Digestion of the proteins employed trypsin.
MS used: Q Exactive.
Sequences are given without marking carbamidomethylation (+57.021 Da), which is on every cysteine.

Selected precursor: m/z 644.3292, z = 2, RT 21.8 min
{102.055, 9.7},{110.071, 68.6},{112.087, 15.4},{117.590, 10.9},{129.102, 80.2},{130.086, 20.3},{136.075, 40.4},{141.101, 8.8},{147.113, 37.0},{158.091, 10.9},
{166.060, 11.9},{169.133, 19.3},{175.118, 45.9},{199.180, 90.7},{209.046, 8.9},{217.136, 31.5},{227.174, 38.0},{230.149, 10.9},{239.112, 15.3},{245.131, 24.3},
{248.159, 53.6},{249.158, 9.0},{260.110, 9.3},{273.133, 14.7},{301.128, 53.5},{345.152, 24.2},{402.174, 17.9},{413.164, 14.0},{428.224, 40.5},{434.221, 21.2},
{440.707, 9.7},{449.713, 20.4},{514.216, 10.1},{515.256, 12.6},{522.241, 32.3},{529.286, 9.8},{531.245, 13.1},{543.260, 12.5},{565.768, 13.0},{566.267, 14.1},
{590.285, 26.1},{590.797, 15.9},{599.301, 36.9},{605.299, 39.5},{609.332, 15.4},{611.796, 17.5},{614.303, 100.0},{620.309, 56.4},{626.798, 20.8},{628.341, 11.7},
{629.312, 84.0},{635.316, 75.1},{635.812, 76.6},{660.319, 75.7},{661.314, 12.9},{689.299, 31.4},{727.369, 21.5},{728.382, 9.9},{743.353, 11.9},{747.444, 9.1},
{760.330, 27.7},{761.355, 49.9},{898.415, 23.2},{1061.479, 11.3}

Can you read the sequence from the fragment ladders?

The precursor is at m/z 644.3292, its charge is 2+, and its neutral mass is 1286.644 Da.

y series from the C-terminal end, starting value H2O + H+ (19.018):
y1 147.113: +128.095 = K
y2 248.159: +101.046 = T
y(n) 434.221: +186.062 = a mass that would fit W, or A + D, or E + G
y(n) 660.319: +226.098 = a mass that would fit E + P
y(n) 761.355: +101.036 = T
y(n) 898.415: +137.060 = H
y(n) 1061.479: +163.064 = Y
End of the y ladder to MH+: 226.17 = perhaps L/I + L/I

b series read N-terminus first; origin at a proton (1.007):
b2 227.174: +226.167 = perhaps L/I + L/I
b(n) 628.341: +401.167 = a gap that this step does not resolve

Partial sequence: [gap 226.167]YHT[gap 226.098][gap 186.062]TK.

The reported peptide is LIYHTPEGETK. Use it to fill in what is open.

226.167 Da is LI, whose residues add up to 226.168.
226.098 Da is PE, whose residues add up to 226.095.
186.062 Da is GE, whose residues add up to 186.064.
Calculated mass 1286.651 Da; observed 1286.644 Da.

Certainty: 99%
Peak identities:
199.18	a2
129.10	y1-H2O
635.81	prec-NH3++
660.32	y6
635.32	prec-H2O++
110.07	H immonium
248.16	y2
301.13	internal YH
761.36	y7
136.08	Y immonium
227.17	b2
147.11	y1
522.24	y9-H2O++
898.42	y8
434.22	y4
449.71	y8++
130.09	y1-NH3
402.17	internal YHT
239.11	internal HT
273.13	y5-H2O++
413.16	internal PEGE
531.25	y9++
515.26	internal IYHT
743.35	y7-H2O
628.34	b5
1061.48	y9
230.15	y2-H2O
440.71	y8-H2O++
102.06	E immonium